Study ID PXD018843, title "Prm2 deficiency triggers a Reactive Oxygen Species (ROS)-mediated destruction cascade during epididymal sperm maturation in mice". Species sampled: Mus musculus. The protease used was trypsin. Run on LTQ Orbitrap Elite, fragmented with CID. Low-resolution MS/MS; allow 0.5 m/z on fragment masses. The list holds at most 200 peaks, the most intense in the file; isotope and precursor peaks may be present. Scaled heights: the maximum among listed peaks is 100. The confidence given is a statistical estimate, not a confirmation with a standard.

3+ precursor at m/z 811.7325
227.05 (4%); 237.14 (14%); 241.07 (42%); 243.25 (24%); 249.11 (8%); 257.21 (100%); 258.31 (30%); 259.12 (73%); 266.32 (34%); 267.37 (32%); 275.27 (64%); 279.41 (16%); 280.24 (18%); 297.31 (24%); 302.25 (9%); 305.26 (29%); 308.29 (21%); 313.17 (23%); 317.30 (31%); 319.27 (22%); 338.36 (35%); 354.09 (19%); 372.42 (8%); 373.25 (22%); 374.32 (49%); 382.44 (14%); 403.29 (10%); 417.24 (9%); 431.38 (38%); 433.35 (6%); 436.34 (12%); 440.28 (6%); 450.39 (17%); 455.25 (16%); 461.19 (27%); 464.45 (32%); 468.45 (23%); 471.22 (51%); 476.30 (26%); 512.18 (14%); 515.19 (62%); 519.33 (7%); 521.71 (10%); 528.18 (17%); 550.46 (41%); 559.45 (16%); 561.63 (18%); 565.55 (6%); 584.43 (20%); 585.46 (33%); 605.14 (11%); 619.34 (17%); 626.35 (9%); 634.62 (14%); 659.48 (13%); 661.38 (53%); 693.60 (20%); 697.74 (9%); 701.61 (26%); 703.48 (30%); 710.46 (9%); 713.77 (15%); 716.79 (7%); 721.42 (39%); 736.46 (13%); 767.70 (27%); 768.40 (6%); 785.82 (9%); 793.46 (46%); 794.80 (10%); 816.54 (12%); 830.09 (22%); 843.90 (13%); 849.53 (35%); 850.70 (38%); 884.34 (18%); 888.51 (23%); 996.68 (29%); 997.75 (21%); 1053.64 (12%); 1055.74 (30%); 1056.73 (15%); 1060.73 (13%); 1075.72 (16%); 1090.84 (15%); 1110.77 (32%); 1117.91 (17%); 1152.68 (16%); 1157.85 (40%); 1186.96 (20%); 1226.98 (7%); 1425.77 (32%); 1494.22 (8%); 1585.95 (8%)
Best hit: [Gln->pyro-Glu]-QTLEEHYGDKPVGM[Oxidation]GGTFIVQK [confident]
Mods: cyclisation to pyroglutamate on the N-terminus and oxidation on M14
Elemental formula: C108H165N27O35S
Calculated mass: 2432.1682 Da
Error: +3.1 ppm
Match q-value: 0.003
Measured neutral mass: 2432.176 Da
Stretches of unproven order: Q1-E4, D9-P11, G15-T17, F18-I19, Q21-K22
What each peak is: 275.27 (y2) | 374.32 (y3) | 634.62 (y5) | 849.53 (y8) | 996.68 (y9) | 1053.64 (y10) | 1152.68 (y11) | 455.25 (b4) | 584.43 (b5) | 721.42 (b6) | 884.34 (b7) | 471.22 (b8++) | 461.19 (b12+++) | 257.21 (y2-H2O) | 308.29 (b3-H2O) | 710.46 (b13-H2O++) | 703.48 (b6-H2O or y19+++) | 997.75 (y9 13C)